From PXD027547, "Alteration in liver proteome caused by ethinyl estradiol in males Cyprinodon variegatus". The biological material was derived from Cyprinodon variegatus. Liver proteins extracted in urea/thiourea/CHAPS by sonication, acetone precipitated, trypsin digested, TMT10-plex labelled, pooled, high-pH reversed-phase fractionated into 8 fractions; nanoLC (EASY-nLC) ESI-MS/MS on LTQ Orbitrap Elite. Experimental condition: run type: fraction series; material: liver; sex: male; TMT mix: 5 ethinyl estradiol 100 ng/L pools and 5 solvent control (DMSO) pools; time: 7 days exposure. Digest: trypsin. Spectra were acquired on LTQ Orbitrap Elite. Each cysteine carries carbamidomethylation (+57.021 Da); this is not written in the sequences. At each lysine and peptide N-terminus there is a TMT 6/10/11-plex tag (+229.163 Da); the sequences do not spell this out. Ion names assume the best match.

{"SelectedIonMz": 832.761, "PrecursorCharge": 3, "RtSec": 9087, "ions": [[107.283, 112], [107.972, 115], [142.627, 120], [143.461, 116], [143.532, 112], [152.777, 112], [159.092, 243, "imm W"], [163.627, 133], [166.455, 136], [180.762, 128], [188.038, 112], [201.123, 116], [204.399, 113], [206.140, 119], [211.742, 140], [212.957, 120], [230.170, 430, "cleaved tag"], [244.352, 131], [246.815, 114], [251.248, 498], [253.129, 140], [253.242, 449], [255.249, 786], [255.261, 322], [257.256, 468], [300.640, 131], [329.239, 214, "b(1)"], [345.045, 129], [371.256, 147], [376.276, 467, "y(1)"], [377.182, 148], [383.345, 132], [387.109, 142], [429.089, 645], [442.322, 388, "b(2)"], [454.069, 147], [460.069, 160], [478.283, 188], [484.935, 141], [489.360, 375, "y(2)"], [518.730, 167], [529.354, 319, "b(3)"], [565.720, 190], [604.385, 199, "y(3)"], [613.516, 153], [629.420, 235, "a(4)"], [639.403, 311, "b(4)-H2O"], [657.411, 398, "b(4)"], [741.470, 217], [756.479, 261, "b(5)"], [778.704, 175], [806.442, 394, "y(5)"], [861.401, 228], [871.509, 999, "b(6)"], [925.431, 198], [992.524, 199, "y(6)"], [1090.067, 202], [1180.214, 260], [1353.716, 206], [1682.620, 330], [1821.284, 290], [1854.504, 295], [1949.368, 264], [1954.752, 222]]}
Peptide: VLSQVDISNGM[Oxidation]DWSDDLK (99%)
Chemical formula: C102[13C]8H176N24[15N]2O37S; Calculated mass: 2495.2620 Da; Intensity explained: 35%; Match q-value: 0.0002; Residues the ladder does not order: I7-D12, S14-D15